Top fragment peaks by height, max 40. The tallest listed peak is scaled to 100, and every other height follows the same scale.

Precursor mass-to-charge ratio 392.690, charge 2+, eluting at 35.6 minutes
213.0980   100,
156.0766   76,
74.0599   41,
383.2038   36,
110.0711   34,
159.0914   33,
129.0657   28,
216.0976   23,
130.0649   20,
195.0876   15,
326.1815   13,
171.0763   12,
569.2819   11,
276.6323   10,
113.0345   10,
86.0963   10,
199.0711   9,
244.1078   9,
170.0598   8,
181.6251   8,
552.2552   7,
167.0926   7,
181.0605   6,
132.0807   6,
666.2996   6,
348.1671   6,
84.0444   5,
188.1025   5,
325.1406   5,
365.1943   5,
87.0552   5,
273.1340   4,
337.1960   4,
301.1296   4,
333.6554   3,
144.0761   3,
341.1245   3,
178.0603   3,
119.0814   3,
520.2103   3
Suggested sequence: TNWGIGH (confidence 99%)
Modified residues: none; Molecular formula: C35H49N11O10; Matched intensity: 73%; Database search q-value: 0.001; Measured neutral mass: 783.365 Da; Termini: one end was not made by the enzyme; Stretches of unproven order: T1-N2
Fragment assignments: {"156.0766": "y1+", "213.0980": "y2+", "326.1815": "y3+", "383.2038": "y4+", "569.2819": "y5+", "216.0976": "b2+", "195.0876": "y2-H2O+", "365.1943": "y4-H2O+", "666.2996": "y6-NH3+", "333.6554": "y6-NH3++", "199.0711": "b2-NH3+", "74.0599": "a1+", "188.1025": "a2+", "244.1078": "int. WG", "273.1340": "int. NW-CO", "301.1296": "int. NW", "86.0963": "imm L/I", "87.0552": "imm N", "110.0711": "imm H", "159.0914": "imm W"}

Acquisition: In terms of species, the sample is from Arabidopsis thaliana. Sample details: genotype: DCS2 overexpression (YFP tag); treatment: immunoprecipitation bait DCS2 (YFP tag). Protease for the digest: trypsin. Acquisition: HCD on Orbitrap Fusion.